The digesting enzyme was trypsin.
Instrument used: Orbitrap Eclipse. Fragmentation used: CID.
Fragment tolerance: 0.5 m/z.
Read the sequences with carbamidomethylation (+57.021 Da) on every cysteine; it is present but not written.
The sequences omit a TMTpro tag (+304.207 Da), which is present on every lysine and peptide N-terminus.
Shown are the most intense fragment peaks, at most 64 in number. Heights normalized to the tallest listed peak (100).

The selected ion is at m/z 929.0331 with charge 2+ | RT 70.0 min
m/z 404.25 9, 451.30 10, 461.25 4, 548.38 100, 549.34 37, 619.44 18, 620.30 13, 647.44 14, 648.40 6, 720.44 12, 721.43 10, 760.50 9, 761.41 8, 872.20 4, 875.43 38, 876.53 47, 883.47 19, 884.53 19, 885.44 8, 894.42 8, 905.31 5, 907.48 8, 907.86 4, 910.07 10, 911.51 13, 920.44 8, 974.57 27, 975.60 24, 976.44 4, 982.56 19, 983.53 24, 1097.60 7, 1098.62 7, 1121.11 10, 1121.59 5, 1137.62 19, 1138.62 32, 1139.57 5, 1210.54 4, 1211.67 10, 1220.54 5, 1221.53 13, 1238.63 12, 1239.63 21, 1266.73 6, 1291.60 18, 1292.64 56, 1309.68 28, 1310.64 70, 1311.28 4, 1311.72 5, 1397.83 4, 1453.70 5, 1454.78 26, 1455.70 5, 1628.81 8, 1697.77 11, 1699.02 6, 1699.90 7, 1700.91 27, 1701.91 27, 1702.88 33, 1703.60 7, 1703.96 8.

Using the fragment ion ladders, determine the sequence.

Precursor: m/z 929.0331; charge: 2+; neutral mass: 1856.052 Da.

y-ion series, C-terminus onward, starting at 19.018 (water plus a proton):
y1 451.30: +432.28 = K(+304.21)
y2 548.38: +97.08 = P
y3 619.44: +71.06 = A
y4 720.44: +101.00 = T
y5 883.47: +163.03 = Y
y6 982.56: +99.09 = V
y7 1097.60: +115.04 = D
y? 1453.70: +356.10 = an unassigned stretch
End of the y ladder to MH+: 403.36 = V with the terminal +304.21

b ions in order from the N-terminus, measured from a proton (1.007):
b1 404.25: +403.24 = V with the terminal +304.21
b2 461.25: +57.00 = G
b? 647.44: +186.19 = a gap that could be W, or A + D, or E + G, or S + V
b? 760.50: +113.06 = L/I
b? 875.43: +114.93 = D
b? 974.57: +99.14 = V
b? 1137.62: +163.05 = Y
b? 1238.63: +101.01 = T
b? 1309.68: +71.05 = A
Gap between the last b ion and the whole peptide (MH+, less water): 529.37 = a gap that could be K(+304.21) + P

Sequence with mass gaps: VG{186.19}LDVYTAPK. L = Leu or Ile.

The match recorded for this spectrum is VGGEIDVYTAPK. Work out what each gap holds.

Gap 186.19 -> GE (186.064)
The peptide's calculated mass is 1856.054 Da.

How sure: confident, 99%
Peaks accounted for: 451.30 [y1]; 548.38 [y2]; 619.44 [y3]; 720.44 [y4]; 883.47 [y5]; 982.56 [y6]; 1097.60 [y7]; 1453.70 [y11]; 404.25 [b1]; 461.25 [b2]; 647.44 [b4]; 760.50 [b5]; 875.43 [b6]; 974.57 [b7]; 1137.62 [b8]; 1238.63 [b9]; 1309.68 [b10]; 1220.54 [b9-H2O]; 1291.60 [b10-H2O]; 549.34 [y2 13C]; 648.40 [b4 13C]